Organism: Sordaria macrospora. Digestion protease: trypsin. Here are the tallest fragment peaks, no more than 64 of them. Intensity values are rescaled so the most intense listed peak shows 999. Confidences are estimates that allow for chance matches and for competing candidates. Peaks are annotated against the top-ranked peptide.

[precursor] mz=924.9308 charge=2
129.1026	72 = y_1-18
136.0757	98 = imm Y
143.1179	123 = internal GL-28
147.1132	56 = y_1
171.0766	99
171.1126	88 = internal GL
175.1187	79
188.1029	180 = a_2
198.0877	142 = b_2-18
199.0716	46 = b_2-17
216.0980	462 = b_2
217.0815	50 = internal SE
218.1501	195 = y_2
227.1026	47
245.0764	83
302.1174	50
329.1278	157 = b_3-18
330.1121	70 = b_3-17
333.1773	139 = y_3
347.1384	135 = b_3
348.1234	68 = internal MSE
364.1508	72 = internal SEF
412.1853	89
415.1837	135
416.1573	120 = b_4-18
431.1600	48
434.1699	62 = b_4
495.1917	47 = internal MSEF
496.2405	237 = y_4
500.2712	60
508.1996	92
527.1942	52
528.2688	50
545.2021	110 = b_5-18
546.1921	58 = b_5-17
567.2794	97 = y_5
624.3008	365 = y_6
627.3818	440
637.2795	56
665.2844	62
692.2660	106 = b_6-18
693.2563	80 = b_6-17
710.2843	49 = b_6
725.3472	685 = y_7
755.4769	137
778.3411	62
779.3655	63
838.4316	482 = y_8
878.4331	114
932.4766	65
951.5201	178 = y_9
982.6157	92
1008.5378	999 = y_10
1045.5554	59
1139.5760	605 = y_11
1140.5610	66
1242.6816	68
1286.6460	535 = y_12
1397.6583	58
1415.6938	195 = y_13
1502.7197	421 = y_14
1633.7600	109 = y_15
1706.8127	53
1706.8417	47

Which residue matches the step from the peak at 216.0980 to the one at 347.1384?
Taking the difference yields 131.0404, in agreement with methionine (M), residue mass 131.0405.

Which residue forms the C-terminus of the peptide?
K, lysine.

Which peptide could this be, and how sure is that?
NTMSEFMGLITGAYDAK
Certainty: 0.99

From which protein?
homogentisate 1,2-dioxygenase (SMACR_00712, A0A8S8ZWT7), residues 353 to 369.

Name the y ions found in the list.
y1, y2, y3, y4, y5, y6, y7, y8, y9, y10, y11, y12, y13, y14 and y15.